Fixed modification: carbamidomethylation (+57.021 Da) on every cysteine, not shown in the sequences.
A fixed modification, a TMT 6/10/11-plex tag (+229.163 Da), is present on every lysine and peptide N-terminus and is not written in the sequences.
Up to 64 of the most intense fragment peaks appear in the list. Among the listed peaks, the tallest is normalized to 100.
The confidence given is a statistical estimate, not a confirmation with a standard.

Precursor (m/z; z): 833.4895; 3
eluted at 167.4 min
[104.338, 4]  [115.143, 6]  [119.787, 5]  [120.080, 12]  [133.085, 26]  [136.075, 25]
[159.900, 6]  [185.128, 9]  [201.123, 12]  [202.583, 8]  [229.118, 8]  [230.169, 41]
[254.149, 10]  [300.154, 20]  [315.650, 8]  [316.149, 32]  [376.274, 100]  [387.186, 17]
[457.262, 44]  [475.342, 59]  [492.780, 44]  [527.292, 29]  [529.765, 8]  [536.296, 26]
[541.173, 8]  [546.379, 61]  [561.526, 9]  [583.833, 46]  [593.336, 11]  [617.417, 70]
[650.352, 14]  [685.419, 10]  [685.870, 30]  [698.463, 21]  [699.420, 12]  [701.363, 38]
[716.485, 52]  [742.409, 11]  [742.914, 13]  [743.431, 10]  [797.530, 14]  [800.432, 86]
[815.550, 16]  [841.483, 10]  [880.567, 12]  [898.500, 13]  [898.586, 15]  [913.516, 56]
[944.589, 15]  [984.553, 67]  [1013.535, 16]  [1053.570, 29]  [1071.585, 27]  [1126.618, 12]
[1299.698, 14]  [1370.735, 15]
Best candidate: QLDDVLASIDALAEVVAAVK, probability 99%
Chemical formula: C106[13C]8H194N24[15N]2O35
Calculated monoisotopic mass: 2497.4409 Da
Intensity explained: 61%
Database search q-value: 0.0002
Protein's organism: Felis catus
Neutral mass: 2497.447 Da
Order not fixed by the main ion series: Q1-D4, I9-D10, L12-A13
Annotated peaks:
[104.338, 4](?)  [115.143, 6](?)  [119.787, 5](?)  [120.080, 12](?)  [133.085, 26](?)  [136.075, 25](?)
[159.900, 6](?)  [185.128, 9](int LA)  [201.123, 12](int SI)  [202.583, 8](?)  [229.118, 8](int LD)  [230.169, 41](cleaved tag)
[254.149, 10](?)  [300.154, 20](int IDA)  [315.650, 8](?)  [316.149, 32](int SID)  [376.274, 100](y1)  [387.186, 17](int ASID)
[457.262, 44](?)  [475.342, 59](y2)  [492.780, 44](?)  [527.292, 29](?)  [529.765, 8](?)  [536.296, 26](?)
[541.173, 8](?)  [546.379, 61](y3)  [561.526, 9](?)  [583.833, 46](?)  [593.336, 11](?)  [617.417, 70](y4)
[650.352, 14](?)  [685.419, 10](?)  [685.870, 30](?)  [698.463, 21](?)  [699.420, 12](?)  [701.363, 38](b4)
[716.485, 52](y5)  [742.409, 11](?)  [742.914, 13](?)  [743.431, 10](?)  [797.530, 14](?)  [800.432, 86](b5)
[815.550, 16](y6)  [841.483, 10](?)  [880.567, 12](?)  [898.500, 13](?)  [898.586, 15](?)  [913.516, 56](b6)
[944.589, 15](y7)  [984.553, 67](b7)  [1013.535, 16](?)  [1053.570, 29](b8-18)  [1071.585, 27](b8)  [1126.618, 12](?)
[1299.698, 14](b10)  [1370.735, 15](b11)
Likely interfering peptide: LLLEVTYEAILDGGINPATLR (3+, m/z 834.15): 698.463 (b4), 797.530 (b5), 841.483 (y8), 1013.535 (y10), 1126.618 (y11)

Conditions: The analysed material came from Felis catus. Conditions of this sample: material: kidney cortex. Digestion enzyme: trypsin. Which instrument? Orbitrap Fusion Lumos.